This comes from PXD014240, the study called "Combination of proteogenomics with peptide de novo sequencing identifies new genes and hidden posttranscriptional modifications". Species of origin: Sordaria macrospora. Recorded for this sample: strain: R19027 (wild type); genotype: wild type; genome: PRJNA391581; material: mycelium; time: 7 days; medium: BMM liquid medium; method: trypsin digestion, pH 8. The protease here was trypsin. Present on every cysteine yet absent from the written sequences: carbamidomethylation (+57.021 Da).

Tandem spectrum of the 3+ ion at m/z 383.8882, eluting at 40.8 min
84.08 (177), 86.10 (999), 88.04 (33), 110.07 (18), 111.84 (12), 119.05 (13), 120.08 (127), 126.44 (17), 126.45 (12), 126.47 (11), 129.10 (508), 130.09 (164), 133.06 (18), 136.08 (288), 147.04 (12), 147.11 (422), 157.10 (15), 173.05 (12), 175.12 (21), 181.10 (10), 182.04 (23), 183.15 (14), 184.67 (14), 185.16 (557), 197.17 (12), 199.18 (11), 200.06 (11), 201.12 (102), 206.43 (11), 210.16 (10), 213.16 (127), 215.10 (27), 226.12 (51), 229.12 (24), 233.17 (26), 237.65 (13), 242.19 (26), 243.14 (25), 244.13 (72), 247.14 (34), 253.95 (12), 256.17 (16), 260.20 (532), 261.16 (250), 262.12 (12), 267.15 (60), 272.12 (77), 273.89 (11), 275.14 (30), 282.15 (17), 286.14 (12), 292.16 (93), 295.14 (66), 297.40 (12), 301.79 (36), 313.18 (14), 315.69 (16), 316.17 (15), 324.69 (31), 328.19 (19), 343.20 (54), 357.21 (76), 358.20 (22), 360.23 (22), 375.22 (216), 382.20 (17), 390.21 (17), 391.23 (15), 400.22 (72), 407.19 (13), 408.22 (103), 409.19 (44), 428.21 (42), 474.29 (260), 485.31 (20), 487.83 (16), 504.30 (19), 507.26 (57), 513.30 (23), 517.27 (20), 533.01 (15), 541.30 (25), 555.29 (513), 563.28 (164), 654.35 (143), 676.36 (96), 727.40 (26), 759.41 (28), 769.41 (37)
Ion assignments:
- y1 +K, 147.11
- y2 +I, 260.20
- y3 +D, 375.22
- y4 +V, 474.29
- y4 2+, 237.65
- b2 +YK, 292.16
- b3 +V, 391.23
- b5 +GD, 563.28
- b5 2+, 282.15
- b6 +I, 676.36
- y1-H2O, 129.10
- y1-NH3, 130.09
- y2-H2O, 242.19
- y3-H2O, 357.21
- y3-NH3, 358.20
- b2-NH3, 275.14
- int VG, 157.10
- int GD, 173.05
- int IV-CO, 185.16
- int DI-CO, 201.12
- int IV, 213.16
- int VD, 215.10
- int DI, 229.12
- int VGD, 272.12
- int GDI, 286.14
- int DIV, 328.19
- int KVGD, 400.22
- K-NH3 immonium, 84.08
- L/I immonium, 86.10
- D immonium, 88.04
- Y immonium, 136.08
Hits:
- YKVGDIVDIK - 99%
Calculated mass: 1148.6441 Da
Precursor error: -1.2 ppm
Cleavages seen: 7 of 9
Source protein: Uncharacterized protein (SMACR_05393, A0A8S8ZQY0)
Protein positions: 34-43
Taxon: Sordaria macrospora
Observed mass: 1148.643 Da
Termini: one end was not made by the enzyme